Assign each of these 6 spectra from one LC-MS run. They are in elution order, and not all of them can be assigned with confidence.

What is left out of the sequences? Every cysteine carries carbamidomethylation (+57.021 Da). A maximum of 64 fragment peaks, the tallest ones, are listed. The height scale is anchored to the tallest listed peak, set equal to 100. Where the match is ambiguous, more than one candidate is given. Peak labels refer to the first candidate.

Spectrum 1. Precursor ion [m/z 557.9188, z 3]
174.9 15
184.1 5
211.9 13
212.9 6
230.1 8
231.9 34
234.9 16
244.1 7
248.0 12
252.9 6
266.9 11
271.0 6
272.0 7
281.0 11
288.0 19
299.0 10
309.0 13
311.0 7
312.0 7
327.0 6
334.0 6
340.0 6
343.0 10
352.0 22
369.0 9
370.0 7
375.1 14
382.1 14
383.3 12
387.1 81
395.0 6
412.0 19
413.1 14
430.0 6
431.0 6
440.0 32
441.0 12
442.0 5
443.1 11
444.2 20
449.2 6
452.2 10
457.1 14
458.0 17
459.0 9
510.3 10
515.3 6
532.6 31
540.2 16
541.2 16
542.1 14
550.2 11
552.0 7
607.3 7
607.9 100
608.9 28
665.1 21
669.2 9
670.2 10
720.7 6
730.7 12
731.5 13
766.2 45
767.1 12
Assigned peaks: nothing assigned
Potential peptides: unknown

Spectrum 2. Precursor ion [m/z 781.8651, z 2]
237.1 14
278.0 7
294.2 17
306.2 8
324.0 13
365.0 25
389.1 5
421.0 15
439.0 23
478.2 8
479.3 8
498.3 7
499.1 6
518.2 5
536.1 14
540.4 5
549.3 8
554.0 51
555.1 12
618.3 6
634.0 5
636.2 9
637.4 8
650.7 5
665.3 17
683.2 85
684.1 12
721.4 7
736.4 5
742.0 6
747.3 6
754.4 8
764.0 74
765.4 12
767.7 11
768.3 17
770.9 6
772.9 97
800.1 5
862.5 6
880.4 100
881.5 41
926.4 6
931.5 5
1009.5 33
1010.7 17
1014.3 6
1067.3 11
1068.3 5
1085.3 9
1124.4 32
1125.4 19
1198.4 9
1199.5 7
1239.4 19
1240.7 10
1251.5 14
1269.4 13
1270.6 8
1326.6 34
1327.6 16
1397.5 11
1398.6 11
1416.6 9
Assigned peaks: y2 (294.2), y3 (365.0), y4 (478.2), y5 (549.3), y6 (636.2), y8 (880.4), y9 (1009.5), y10 (1124.4), y11 (1239.4), y12 (1326.6), y13 (1397.5), b2 (237.1), b3 (324.0), b4 (439.0), b5 (554.0), b6 (683.2), b9 (1014.3), b10 (1085.3), b11 (1198.4), b12 (1269.4), b13 (1416.6), y6-H2O (618.3), y8-H2O (862.5), b3-H2O (306.2), b4-H2O (421.0), b5-H2O (536.1), b6-H2O (665.3), b10-H2O (1067.3), b12-H2O (1251.5), prec-H2O²⁺ (772.9), b5 13C (555.1), b6 13C (684.1), y8 13C (881.5), y10 13C (1125.4), b11 13C (1199.5), b12 13C (1270.6), y12 13C (1327.6), y13 13C (1398.6)
Potential peptides:
#1 [+27.9949]-HASDDEPFSALAFK	0.85
#2 something else	0.15
Calculated monoisotopic mass: 1561.7049 Da

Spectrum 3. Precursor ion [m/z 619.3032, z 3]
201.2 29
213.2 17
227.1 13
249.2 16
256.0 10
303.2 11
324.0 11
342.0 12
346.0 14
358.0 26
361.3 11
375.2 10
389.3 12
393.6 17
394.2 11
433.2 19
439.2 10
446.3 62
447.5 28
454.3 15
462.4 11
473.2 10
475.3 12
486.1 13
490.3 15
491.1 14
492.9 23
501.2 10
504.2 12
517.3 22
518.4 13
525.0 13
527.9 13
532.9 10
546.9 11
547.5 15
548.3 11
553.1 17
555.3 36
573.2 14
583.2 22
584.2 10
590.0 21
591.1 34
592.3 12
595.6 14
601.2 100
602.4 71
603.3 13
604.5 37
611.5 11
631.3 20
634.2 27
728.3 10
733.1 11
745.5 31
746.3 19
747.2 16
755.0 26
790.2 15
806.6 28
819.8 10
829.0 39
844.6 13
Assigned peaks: y3 (389.3), y4 (446.3), y5 (517.3), y6 (631.3), y7 (745.5), y8 (844.6), y14²⁺ (755.0), b2 (201.2), b11-H2O²⁺ (604.5), y7 13C (746.3)
Potential peptides:
#1 AEFGEVDILVNNAGITR plus a calcium ion in place of two protons (+37.947 Da), site not determined	0.90

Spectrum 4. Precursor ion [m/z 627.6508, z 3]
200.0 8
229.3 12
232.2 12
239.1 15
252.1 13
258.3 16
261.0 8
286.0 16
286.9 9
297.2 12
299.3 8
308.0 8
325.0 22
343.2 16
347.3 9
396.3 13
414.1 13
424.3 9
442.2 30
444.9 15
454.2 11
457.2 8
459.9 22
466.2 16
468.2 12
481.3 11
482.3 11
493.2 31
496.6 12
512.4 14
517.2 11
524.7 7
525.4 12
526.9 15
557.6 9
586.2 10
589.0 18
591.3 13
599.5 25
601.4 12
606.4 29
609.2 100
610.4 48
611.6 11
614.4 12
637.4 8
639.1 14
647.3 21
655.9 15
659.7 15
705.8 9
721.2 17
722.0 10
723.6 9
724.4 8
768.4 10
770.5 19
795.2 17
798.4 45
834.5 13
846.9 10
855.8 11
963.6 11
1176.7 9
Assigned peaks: y4 (493.2), y5 (606.4), y7 (834.5), y8²⁺ (482.3), y14²⁺ (798.4), b3 (286.0), b4 (343.2), b5 (442.2), b6 (609.2), b9²⁺ (459.9), b10²⁺ (524.7), b11²⁺ (589.0), b14²⁺ (768.4)
Potential peptides:
#1 GDLGVEIPVEEVIFAQK + a calcium ion in place of two protons (+37.947 Da) (site open)	0.90

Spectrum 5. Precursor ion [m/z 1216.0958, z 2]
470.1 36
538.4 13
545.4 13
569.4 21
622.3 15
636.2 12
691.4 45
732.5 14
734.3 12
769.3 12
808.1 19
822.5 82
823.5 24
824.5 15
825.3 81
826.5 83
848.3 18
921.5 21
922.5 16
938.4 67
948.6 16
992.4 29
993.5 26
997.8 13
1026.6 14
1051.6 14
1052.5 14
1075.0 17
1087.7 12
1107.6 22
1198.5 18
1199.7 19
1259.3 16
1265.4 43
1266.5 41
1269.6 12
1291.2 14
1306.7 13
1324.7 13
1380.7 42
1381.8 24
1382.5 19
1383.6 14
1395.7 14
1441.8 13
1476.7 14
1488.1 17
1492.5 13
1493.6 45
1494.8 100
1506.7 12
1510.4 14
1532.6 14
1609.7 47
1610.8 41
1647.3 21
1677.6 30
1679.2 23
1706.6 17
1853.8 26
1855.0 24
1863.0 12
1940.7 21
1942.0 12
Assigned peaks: y7 (691.4), y8 (822.5), y10 (992.4), y11 (1107.6), y13 (1265.4), y14 (1380.7), y15 (1493.6), y17 (1677.6), y19 (1863.0), b5 (470.1), b6 (569.4), b9 (825.3), b10 (938.4), b11 (1051.6), b14 (1324.7), b17 (1609.7), b19 (1853.8), b20 (1940.7), y15-NH3 (1476.7), b7-H2O (622.3), b14-H2O (1306.7), b16-H2O (1492.5), y9 or b10-NH3 (921.5), y8 13C (823.5), y13 13C (1266.5), y14 13C (1381.8), b17 13C (1610.8)
Potential peptides:
#1 [+26.0157]-AEAGDVANAILDGTDAVMLSGESAK	0.90
Calculated monoisotopic mass: 2430.1584 Da

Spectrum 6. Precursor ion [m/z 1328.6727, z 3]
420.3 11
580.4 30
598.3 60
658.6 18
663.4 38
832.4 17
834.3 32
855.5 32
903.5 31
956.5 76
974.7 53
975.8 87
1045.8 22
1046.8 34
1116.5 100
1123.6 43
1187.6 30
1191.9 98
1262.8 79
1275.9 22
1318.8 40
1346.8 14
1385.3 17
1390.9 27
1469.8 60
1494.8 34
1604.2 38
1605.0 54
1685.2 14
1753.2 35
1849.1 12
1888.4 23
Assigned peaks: y7 (832.4), y8 (903.5), y9 (974.7), y10 (1045.8), y11 (1116.5), y12 (1187.6), y16 (1604.2), b29²⁺ (1469.8), b35-H2O²⁺ (1753.2), b18²⁺ or y9-H2O (956.5)
Potential peptides:
#1 GIDQVGLAVAEMDRVTQQNAALVEESAAAAAALEEQASR via the M+1 peak	0.60
#2 something else	0.40

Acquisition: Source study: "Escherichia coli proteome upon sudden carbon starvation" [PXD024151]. Source species: Escherichia coli. The study compares the proteome of Escherichia coli in exponential growth in LB with cells that were suddenly shifted to carbon-free M9 salts for 4 hours. Each condition has two biological replicates, analysed label-free. Sample conditions: material: cells. Enzyme: trypsin. Spectra were acquired by CID fragmentation; the instrument was LTQ Orbitrap Elite. Fragment tolerance: 0.5 m/z.